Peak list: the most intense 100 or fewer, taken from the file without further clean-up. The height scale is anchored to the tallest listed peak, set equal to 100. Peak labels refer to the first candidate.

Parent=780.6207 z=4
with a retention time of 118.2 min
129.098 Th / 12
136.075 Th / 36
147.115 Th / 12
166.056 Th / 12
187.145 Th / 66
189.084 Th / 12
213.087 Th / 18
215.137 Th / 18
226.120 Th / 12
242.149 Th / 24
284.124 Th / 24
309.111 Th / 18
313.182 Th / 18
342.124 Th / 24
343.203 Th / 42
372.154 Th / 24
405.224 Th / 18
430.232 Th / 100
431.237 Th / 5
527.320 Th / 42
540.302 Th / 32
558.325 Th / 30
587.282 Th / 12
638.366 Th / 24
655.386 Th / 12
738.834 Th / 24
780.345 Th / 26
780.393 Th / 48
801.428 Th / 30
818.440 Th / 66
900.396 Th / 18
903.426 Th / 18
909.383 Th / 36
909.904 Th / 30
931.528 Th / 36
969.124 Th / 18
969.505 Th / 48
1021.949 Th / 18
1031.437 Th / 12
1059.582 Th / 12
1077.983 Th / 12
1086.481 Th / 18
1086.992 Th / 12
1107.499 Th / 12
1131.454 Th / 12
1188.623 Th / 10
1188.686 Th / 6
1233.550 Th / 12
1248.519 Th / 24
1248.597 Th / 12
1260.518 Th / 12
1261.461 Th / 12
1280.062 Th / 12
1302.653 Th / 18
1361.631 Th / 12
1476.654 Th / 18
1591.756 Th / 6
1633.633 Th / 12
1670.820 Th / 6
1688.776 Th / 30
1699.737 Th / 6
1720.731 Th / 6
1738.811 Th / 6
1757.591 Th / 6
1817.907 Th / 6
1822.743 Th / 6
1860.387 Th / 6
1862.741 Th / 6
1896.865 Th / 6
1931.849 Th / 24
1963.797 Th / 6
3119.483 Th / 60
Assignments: 136.08 -> Y immonium, 147.12 -> y1, 187.15 -> a2, 213.09 -> int(PD), 215.14 -> b2, 226.12 -> int(PAG), 242.15 -> int(LQ), 284.12 -> int(PGE), 343.20 -> b3, 372.15 -> int(QEN), 430.23 -> y4, 431.24 -> y4+i, 527.32 -> b5, 558.33 -> y5, 655.39 -> b6, 738.83 -> y11^2, 801.43 -> y7, 818.44 -> b7, 900.40 -> y14-18^2, 909.38 -> y14^2, 931.53 -> b8, 969.12 -> y23^3, 969.51 -> y9, 1021.95 -> y16-18^2, 1059.58 -> b9, 1188.62 -> b10, 1302.65 -> b11, 1476.65 -> y11, 1720.73 -> y13, 1931.85 -> y15
Interpretation: TLQALQYIQENPDEVC[+305.0682]PAGWKPGEK
Reliability: 90%
Alternative assignments: -
PTMs: glutathionylation on C16 | Formula: C135H207N35O46S2 | Monoisotopic mass: 3118.4376 Da | Explained intensity: 57% | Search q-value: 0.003 | Source protein: 2-Cys peroxiredoxin BAS1, chloroplastic (BAS1, Q96291) | Position in protein: 226-250 | Organism: Arabidopsis thaliana | Order not shown by the fragments: T1-L2, A4-L5, D13-E14, V15-C16, P17-A18, G19-W20, P22-E24

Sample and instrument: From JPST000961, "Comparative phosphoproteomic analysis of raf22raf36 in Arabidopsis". The sample originates from Arabidopsis thaliana. Peptides were generated by digestion with trypsin. Instrument | TripleTOF 5600.